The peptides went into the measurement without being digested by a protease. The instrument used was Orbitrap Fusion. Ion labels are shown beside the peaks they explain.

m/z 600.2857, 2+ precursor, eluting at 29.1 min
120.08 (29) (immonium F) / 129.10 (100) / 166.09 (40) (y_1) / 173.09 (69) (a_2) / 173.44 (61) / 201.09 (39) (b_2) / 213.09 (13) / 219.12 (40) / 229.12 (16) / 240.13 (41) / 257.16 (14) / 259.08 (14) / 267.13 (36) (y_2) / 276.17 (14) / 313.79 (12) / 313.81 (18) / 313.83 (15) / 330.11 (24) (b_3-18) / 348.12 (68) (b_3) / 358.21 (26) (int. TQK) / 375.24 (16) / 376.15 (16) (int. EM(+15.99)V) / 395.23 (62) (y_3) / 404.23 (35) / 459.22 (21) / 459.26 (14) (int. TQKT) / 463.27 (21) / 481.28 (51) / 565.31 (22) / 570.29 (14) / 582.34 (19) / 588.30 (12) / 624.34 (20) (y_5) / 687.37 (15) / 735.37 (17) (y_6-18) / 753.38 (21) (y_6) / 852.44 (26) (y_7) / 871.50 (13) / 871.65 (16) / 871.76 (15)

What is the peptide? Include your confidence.
AEM(+15.99)VETQKTF
Certainty: high
Next best: none close

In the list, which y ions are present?
y1, y2, y3, y5, y6 and y7.

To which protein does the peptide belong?
Unconventional myosin-Vc (MYO5C, Q9NQX4), residues 301 to 310.

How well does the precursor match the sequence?
Computed m/z 600.2843, giving +2.4 ppm error.

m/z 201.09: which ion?
At m/z 201.09: b_2, corresponding to the first 2 residues (AE), charge 1+.